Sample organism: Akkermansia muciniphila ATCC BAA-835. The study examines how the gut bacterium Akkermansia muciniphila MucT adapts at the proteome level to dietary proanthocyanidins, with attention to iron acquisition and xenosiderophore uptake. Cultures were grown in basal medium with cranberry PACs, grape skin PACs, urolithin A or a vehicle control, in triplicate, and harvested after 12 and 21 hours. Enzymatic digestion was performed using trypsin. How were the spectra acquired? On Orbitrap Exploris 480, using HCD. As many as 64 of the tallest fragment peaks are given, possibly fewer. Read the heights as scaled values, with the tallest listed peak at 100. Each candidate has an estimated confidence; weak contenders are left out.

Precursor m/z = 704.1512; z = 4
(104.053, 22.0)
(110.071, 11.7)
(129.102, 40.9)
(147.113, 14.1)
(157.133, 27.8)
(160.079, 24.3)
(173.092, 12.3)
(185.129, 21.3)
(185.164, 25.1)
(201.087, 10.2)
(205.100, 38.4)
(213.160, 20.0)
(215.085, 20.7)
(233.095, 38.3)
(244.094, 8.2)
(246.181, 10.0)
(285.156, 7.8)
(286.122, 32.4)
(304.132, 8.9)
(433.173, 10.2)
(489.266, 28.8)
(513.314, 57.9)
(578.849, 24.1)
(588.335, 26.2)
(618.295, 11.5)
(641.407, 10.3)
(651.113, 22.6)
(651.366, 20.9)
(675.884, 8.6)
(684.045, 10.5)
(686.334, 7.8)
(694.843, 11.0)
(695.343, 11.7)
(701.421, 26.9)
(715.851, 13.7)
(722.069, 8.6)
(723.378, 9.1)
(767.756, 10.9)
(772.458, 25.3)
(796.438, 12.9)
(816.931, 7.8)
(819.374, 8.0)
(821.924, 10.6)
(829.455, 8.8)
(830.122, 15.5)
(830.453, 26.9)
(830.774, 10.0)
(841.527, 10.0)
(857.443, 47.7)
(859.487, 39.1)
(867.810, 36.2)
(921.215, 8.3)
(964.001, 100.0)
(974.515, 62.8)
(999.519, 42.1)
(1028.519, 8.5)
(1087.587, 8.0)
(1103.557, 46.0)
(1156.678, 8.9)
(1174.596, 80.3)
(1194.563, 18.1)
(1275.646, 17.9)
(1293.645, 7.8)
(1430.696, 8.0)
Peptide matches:
1. LVLTSHLGRPKNEPDPAFSLKPVAAR (90%)
Calculated monoisotopic mass: 2812.5712 Da
Precursor error: +1.6 ppm
Share of listed intensity explained: 24%
Bonds covered: 8 of 25
From protein: Phosphoglycerate kinase (pgk, B2UKW8)
Neutral mass: 2812.576 Da
Residues the ladder does not order: L1-V2, S5-L7, G8-D15, P16-F18, S19-L20, P22-R26
Peak annotations: {"513.314": "y5", "867.810": "y24+++", "830.453": "y23+++ iso1", "185.164": "a2", "578.849": "y11++", "651.113": "y24++++", "651.366": "y24++++ iso1", "213.160": "b2", "830.122": "y23+++", "796.438": "y22+++", "110.071": "imm. H", "767.756": "b21+++", "684.045": "y19+++", "641.407": "y6", "841.527": "y8", "1156.678": "y11", "829.455": "b15++", "675.884": "y13-H2O++"}
Probable co-eluting peptide: MTAEDSALVNEVK/2 at m/z 703.85, with y1 147.113, b2 233.095, y2 246.181, b3 304.132, b4 433.173, y4 489.266, y5 588.335, y6 701.421, y7 772.458, y8 859.487, y9 974.515, y10 1103.557, y11 1174.596, y12 1275.646